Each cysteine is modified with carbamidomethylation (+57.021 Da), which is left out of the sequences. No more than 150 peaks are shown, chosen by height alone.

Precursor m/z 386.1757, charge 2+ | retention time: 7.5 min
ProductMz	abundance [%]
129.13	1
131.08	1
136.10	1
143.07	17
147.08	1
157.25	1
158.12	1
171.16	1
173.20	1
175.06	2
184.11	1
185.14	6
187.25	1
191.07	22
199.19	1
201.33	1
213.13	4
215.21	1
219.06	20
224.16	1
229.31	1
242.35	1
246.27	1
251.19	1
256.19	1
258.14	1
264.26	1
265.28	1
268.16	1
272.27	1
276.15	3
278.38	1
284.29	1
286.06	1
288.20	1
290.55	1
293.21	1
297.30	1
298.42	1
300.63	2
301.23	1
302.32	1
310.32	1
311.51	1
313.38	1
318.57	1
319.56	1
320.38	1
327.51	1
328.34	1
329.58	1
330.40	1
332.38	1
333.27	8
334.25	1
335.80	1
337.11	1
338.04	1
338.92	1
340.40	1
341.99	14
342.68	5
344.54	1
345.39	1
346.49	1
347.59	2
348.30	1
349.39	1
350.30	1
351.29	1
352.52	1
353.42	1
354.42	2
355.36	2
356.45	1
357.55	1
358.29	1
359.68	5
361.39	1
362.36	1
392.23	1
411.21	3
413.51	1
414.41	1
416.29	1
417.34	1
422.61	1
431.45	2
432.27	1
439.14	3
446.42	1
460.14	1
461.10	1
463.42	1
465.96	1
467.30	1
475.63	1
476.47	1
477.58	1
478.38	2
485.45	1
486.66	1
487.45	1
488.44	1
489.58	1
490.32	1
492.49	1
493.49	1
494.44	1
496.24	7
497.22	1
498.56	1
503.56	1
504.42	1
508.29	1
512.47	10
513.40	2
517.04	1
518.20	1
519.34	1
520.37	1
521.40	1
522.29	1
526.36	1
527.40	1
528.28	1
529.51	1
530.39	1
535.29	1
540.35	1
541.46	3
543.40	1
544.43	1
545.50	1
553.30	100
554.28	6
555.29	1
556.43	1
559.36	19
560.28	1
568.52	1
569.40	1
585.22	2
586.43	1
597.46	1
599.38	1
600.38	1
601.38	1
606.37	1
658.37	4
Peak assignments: 333.27 -> y3 | 496.24 -> y4 | 553.30 -> y5 | 342.68 -> y6^2 | 219.06 -> b2 | 276.15 -> b3 | 439.14 -> b4 | 191.07 -> a2 | 411.21 -> a4 | 497.22 -> y4 isotope | 554.28 -> y5 isotope
Possible sequences:
1) SMGYSAR - high, 99%
Mods: none
Calculated mass: 770.3381 Da
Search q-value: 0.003
Specificity: one end was not made by the enzyme
Order not fixed by the main ion series: S5-R7

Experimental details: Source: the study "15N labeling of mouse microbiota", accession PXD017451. Cleavage enzyme: trypsin. MS2 spectra: CID, acquired on LTQ Orbitrap Elite. MS2 resolution: low (0.5 m/z tolerance).